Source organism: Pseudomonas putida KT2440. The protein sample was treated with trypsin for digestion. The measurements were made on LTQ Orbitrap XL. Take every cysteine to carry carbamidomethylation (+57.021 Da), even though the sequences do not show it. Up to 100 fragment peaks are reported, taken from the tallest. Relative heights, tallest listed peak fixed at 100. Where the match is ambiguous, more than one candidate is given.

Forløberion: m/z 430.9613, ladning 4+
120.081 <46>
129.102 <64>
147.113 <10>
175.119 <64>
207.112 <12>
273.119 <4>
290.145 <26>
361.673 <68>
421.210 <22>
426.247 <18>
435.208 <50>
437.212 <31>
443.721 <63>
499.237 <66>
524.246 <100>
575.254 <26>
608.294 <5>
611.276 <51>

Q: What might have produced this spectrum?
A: GGMKPHNFQISSFDR
P(correct): 99%

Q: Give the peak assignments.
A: 175.119 y_1, 290.145 y_2, 437.212 y_3, 524.246 y_4, 611.276 y_5, 608.294 b_6, 361.673 b_7++, 435.208 b_8++, 499.237 b_9++, 273.119 y_2-NH3, 120.081 Imm-F

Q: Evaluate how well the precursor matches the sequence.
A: Theoretical m/z 430.9611; mass error +0.6 ppm.

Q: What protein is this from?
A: Branched-chain-amino-acid aminotransferase (ilvE, Q88H54), residues 159 to 173.

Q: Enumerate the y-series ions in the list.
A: y1, y2, y3, y4 and y5.